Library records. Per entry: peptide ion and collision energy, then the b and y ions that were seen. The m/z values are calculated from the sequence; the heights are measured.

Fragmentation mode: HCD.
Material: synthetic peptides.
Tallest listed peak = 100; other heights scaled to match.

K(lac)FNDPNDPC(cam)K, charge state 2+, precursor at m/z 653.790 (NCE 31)
147.113 43 y1
348.192 100 b2
365.663 3 y6^2
404.196 3 y3
462.235 63 b3
500.722 3 b8^2
519.223 5 y4
577.262 57 b4
674.314 8 b5
903.384 10 b7
959.389 1 y8

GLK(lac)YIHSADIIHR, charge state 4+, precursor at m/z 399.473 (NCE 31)
156.593 15 y2^2
171.113 31 b2
175.119 51 y1
213.135 15 y3^2
242.142 2 y6^3
262.150 1 b6^3
269.677 11 y4^2
291.161 2 b7^3
312.178 100 y2
316.839 8 y8^3
327.190 11 y5^2
354.533 3 y9^3
362.709 3 y6^2
371.229 19 b3
406.225 16 y7^2
408.888 11 y10^3
425.262 76 y3
436.237 2 b7^2
474.754 48 y8^2
475.593 73 y11^3
513.288 13 y12^3
529.269 5 b9^2
531.296 18 y9^2
534.292 4 b4
538.346 24 y4
612.828 12 y10^2
647.376 1 b5
653.373 32 y5
712.886 1 y11^2
724.410 13 y6
784.435 2 b6
811.442 28 y7
871.467 2 b7
948.501 3 y8
1057.531 9 b9

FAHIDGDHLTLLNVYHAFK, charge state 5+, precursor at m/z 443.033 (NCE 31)
147.113 65 y1
178.589 15 b3^2
183.113 10 y3^2
219.113 36 b2
251.642 10 y4^2
294.181 23 y2
298.468 8 b8^3
331.184 12 y8^3
333.174 17 y5^2
356.172 76 b3
365.218 65 y3
378.669 14 b7^2
382.708 14 y6^2
439.730 48 y7^2
447.199 91 b8^2
469.256 36 b4
496.272 26 y8^2
502.277 90 y4
503.741 21 b9^2
543.291 21 y14^3
552.814 5 y9^2
554.265 100 b10^2
584.283 25 b5
603.338 25 y10^2
610.807 54 b11^2
641.304 4 b6
659.880 5 y11^2
665.341 98 y5
667.349 12 b12^2
756.331 77 b7
764.409 21 y6
773.904 3 b14^2
878.452 79 y7
893.390 14 b8
991.536 31 y8
1006.474 3 b9

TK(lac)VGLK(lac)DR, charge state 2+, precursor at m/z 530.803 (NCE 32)
175.119 14 y1
286.176 1 b5^2
290.146 4 y2
302.171 57 b2
302.177 57 y4^2
330.687 1 y5^2
380.222 3 y6^2
401.239 11 b3
458.261 2 b4
480.280 4 y7^2
490.262 8 y3
603.346 5 y4
660.367 70 y5
759.436 100 y6
959.552 2 y7

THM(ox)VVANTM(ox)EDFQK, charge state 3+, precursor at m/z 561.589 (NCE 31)
147.113 100 y1
239.114 77 b2
243.112 1 b4^2
275.171 19 y2
292.647 18 b5^2
328.165 15 b6^2
385.187 7 b7^2
386.149 20 b3
422.240 27 y3
435.711 10 b8^2
457.700 17 y7^2
485.218 66 b4
537.267 23 y4
584.286 37 b5
631.263 16 b11^2
655.323 41 b6
666.309 38 y5
722.826 5 y12^2
769.366 19 b7
813.345 11 y6
914.392 12 y7
1017.449 1 b9
1099.472 2 y9

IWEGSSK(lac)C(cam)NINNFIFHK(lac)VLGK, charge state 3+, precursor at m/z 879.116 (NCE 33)
147.113 63 y1
204.134 48 y2
300.171 100 b2
317.218 49 y3
416.287 29 y4
429.213 19 b3
486.235 15 b4
616.403 40 y5
753.462 58 y6
900.530 62 y7
1013.614 31 y8
1274.726 22 y10
1388.769 35 y11

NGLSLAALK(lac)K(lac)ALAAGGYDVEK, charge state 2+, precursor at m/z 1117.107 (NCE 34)
147.113 11 y1
172.072 33 b2
276.155 20 y2
285.156 45 b3
372.188 26 b4
375.224 19 y3
485.272 7 b5
490.251 28 y4
556.309 14 b6
627.346 16 b7
653.314 14 y5
710.336 33 y6
740.430 12 b8
767.357 100 y7
838.394 94 y8
909.431 87 y9
940.546 10 b9
1022.515 63 y10
1093.552 89 y11
1140.662 5 b10
1211.699 7 b11
1293.668 82 y12
1493.785 55 y13
1606.869 31 y14
1677.906 32 y15
1748.943 19 y16
1949.059 7 y18

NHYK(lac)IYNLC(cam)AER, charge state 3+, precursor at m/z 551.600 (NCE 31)
175.119 100 y1
252.109 12 b2
304.162 11 y2
308.148 13 b4^2
364.690 2 b5^2
375.199 40 y3
381.682 1 y6^2
415.172 20 b3
446.222 4 b6^2
535.229 3 y4
559.785 2 b8^2
615.289 50 b4
619.814 8 y9^2
639.800 4 b9^2
728.373 50 b5
891.436 20 b6
1005.479 11 b7
1118.563 1 b8